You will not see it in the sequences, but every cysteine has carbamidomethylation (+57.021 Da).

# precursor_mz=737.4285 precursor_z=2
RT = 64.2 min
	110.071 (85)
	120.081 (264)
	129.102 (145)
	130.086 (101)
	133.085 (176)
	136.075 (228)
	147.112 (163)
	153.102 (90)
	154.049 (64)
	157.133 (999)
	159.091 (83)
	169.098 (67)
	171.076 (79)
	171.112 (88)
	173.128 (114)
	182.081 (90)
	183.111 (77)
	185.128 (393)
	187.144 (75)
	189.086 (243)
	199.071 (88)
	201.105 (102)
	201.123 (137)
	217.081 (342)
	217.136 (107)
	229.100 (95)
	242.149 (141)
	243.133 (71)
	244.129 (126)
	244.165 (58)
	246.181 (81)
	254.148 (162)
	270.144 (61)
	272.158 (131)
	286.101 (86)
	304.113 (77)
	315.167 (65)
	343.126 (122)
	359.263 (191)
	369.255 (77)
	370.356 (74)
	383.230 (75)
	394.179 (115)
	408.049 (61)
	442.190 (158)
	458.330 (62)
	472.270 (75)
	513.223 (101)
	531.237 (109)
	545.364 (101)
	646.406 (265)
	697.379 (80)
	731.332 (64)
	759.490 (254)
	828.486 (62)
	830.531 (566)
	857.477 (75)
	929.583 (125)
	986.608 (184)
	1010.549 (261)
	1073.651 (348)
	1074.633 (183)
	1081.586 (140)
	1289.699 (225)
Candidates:
  AISESGVALTSVLVK (prob. 99%)
Modified residues: none | Chemical formula: C65H116N16O22 | Calculated monoisotopic mass: 1472.8450 Da | Cleavages seen: 13 of 14 | Neutral mass: 1472.842 Da
Marked peaks:
129.102: y1-H2O+
130.086: y1-NH3+
147.112: y1+
157.133: a2+
171.076: internal TS-H2O
171.112: internal VA
173.128: internal IS-CO
183.111: internal IS-H2O
185.128: b2+
189.086: internal TS
199.071: internal SE-H2O
201.123: internal IS
217.081: internal SE
244.129: internal SGV
244.165: a3+
246.181: y2+
254.148: b3-H2O+
272.158: b3+
286.101: internal SES-H2O
304.113: internal SES
359.263: y3+
458.330: y4+
545.364: y5+
646.406: y6+
759.490: y7+
830.531: y8+
929.583: y9+
986.608: y10+
1073.651: y11+

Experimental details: Species of origin: Homo sapiens. Digestion protease: trypsin. Mass spectrometer Q Exactive, fragmentation HCD.